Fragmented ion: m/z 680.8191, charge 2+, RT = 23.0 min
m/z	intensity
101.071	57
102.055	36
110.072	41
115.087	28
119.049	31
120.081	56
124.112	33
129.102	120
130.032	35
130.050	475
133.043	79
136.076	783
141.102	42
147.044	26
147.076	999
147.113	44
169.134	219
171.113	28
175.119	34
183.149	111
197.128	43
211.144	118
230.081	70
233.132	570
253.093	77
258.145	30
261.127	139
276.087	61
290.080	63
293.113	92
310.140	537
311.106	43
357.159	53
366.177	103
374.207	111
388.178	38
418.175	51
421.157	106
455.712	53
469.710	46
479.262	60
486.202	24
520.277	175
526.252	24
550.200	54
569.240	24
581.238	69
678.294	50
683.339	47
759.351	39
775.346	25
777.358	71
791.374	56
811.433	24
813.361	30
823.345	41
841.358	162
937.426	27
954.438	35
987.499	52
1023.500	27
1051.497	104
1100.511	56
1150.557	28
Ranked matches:
1. M(ox)LC(cam)EKYPLYQ (prob. 0.99)
Modifications: oxidation on M1 and carbamidomethylation on C3 | Chemical formula: C61H93N13O18S2 | Theoretical neutral mass: 1359.6203 Da | Precursor error: +2.5 ppm | Matched intensity: 79% | Bonds covered: 8 of 9 | Species: Acetivibrio thermocellus | Observed mass: 1359.624 Da
Peak identities: [(147.076, "y1"), (310.140, "y2"), (520.277, "y4"), (683.339, "y5"), (811.433, "y6"), (1100.511, "y8"), (261.127, "b2"), (421.157, "b3"), (550.200, "b4"), (678.294, "b5"), (841.358, "b6"), (469.710, "b7^2"), (1051.497, "b8"), (526.252, "b8^2"), (130.050, "y1-NH3"), (293.113, "y2-NH3"), (197.128, "b2-CH4SO"), (357.159, "b3-CH4SO"), (486.202, "b4-CH4SO"), (777.358, "b6-CH4SO"), (823.345, "b6-H2O"), (987.499, "b8-CH4SO"), (1150.557, "b9-CH4SO"), (233.132, "a2"), (813.361, "a6"), (1023.500, "a8"), (183.149, "internal-PL-CO"), (211.144, "internal-PL"), (258.145, "internal-EK"), (290.080, "internal-C(cam)E"), (374.207, "internal-YPL"), (418.175, "internal-C(cam)EK"), (581.238, "internal-C(cam)EKY"), (101.071, "imm. Q"), (102.055, "imm. E"), (133.043, "imm. C(cam)"), (136.076, "imm. Y")]

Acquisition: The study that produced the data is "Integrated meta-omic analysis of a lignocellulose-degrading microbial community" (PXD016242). Sample conditions: organism: SEM1b microbial consortium (Ruminiclostridium thermocellum, Coprothermobacter proteolyticus, Methanothermobacter thermautotrophicus and others); material: cells from culture; medium: spruce cellulose medium; time: 38 h. enzyme=trypsin. Instrument: Q Exactive; fragmentation: HCD.